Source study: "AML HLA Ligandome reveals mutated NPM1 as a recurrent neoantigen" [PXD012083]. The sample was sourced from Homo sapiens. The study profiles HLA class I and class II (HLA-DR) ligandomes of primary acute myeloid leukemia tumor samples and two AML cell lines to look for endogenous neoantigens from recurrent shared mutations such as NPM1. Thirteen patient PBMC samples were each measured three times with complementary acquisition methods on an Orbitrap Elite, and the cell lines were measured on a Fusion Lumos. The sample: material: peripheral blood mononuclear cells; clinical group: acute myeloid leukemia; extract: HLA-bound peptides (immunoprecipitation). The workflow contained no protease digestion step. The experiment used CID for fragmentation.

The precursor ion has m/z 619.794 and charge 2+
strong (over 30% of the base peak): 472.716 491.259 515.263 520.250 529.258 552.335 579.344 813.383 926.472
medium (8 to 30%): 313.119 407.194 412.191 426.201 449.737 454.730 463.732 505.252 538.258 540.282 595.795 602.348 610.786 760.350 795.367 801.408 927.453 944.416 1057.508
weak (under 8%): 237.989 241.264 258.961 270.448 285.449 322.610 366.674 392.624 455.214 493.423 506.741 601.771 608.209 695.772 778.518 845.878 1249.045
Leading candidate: [Gln->pyro-Glu]-QSGRKGTDIMY, 0.99
PTMs: cyclisation to pyroglutamate on the N-terminus
Chemical formula: C52H83N15O18S
Calculated monoisotopic mass: 1237.5761 Da
Share of listed intensity explained: 37%
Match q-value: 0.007
Protein: ADP/ATP translocase 2 (SLC25A5, P05141)
Organism: Homo sapiens
Observed mass: 1237.573 Da
Order not shown by the fragments: Q1-R4, G6-D8
Fragment matches: 313.119: y2; 407.194: b8(2+); 412.191: b4; 426.201: y3; 454.730: b9-H2O(2+); 455.214: b9-NH3(2+); 463.732: b9(2+); 520.250: b10-H2O(2+); 529.258: b10(2+); 540.282: b5; 610.786: precursor-H2O(2+); 795.367: b8-H2O; 813.383: b8; 926.472: b9; 1057.508: b10